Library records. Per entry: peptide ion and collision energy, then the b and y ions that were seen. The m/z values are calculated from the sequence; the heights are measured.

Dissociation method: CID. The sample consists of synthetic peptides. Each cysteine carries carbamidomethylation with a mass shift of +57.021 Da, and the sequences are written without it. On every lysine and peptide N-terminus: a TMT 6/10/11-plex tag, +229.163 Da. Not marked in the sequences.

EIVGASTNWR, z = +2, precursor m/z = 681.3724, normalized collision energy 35
332.164	2	y5^2
359.213	86	b1
361.198	8	y2
445.728	2	y8^2
472.297	75	b2
475.241	5	y3
571.365	72	b3
576.289	7	y4
628.387	27	b4
663.321	27	y5
699.424	34	b5
734.358	14	y6
786.456	23	b6
791.379	90	y7
887.504	10	b7
890.448	100	y8
1001.547	46	b8
1003.532	80	y9
1187.626	20	b9

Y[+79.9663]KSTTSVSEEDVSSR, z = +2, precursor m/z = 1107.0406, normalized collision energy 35
349.183	10	y3
448.251	100	y4
473.200	5	b1
547.752	1	y10^2
563.278	31	y5
653.346	2	b7^2
692.321	30	y6
696.862	1	b8^2
761.384	3	b9^2
821.364	15	y7
825.905	4	b10^2
830.458	12	b2
870.944	7	y14^2
883.419	21	b11^2
908.396	56	y8
917.490	3	b3
932.953	11	b12^2
976.469	7	b13^2
1007.464	26	y9
1018.537	13	b4
1019.985	34	b14^2
1094.496	12	y10
1195.544	20	y11
1296.591	10	y12
1305.686	9	b7
1383.623	11	y13
1392.718	2	b8
1521.760	12	b9
1650.803	21	b10
1740.881	3	y14
1765.830	67	b11
1864.898	8	b12

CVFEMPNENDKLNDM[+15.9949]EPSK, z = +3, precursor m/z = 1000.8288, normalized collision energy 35
376.276	17	y1
390.201	17	b1
489.269	8	b2
560.361	67	y3
636.338	17	b3
765.380	58	b4
768.429	75	y9^2
825.942	8	y10^2
836.439	42	y5
882.964	8	y11^2
896.421	42	b5
911.947	25	b11^2
951.465	25	y6
968.489	100	b12^2
1025.510	17	b13^2
1053.033	25	y14^2
1083.024	100	b14^2
1118.553	33	y15^2
1183.074	8	y16^2
1221.063	50	b16^2
1236.559	8	b8
1256.609	17	y17^2
1306.143	17	y18^2
1313.105	8	b18^2
1465.629	42	b10